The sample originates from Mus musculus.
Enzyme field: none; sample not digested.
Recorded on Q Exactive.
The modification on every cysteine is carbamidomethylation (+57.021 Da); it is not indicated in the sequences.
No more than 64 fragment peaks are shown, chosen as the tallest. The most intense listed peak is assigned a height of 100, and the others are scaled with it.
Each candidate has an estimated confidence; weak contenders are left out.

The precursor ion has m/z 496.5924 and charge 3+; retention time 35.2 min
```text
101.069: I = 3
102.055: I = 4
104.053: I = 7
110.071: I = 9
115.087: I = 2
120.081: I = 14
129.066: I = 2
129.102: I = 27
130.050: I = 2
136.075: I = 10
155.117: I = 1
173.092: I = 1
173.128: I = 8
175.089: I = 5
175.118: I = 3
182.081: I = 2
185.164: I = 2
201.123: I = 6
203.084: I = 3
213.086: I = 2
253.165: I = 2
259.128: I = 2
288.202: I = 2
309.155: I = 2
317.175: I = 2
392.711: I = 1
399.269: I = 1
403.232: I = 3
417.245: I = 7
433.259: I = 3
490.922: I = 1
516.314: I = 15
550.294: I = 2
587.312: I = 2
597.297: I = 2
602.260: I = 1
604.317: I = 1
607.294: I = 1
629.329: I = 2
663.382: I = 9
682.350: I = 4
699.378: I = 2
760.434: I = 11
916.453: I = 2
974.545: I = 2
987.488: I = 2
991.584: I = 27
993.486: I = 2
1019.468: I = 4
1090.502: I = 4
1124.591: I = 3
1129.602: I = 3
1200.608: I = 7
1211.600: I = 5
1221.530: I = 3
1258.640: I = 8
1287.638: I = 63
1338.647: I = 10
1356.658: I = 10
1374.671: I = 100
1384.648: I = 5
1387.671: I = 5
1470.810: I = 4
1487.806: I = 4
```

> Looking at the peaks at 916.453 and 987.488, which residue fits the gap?
Observed difference: 71.035. Matching residue: alanine (A). Residue mass: 71.037.

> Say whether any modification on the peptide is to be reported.
No modifications to list.

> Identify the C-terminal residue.
Tyrosine (Y).

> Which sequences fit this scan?
LSSGRASFGSRSLY, 99%

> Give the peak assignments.
- 120.081: imm. F
- 136.075: imm. Y
- 173.128: a2
- 182.081: y1
- 201.123: b2
- 597.297: b12^2+
- 682.350: y6
- 916.453: y8
- 987.488: y9
- 1200.608: y11
- 1287.638: y12
- 1356.658: y13-18
- 1374.671: y13

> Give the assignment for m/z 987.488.
For m/z 987.488, the assignment is y9: the last 9 residues (ASFGSRSLY), charge 1+.

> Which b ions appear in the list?
b2 and b12.

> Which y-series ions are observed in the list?
y1, y6, y8, y9, y11, y12 and y13.

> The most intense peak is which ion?
m/z 1374.671 is y13: the last 13 residues (SSGRASFGSRSLY), charge 1+.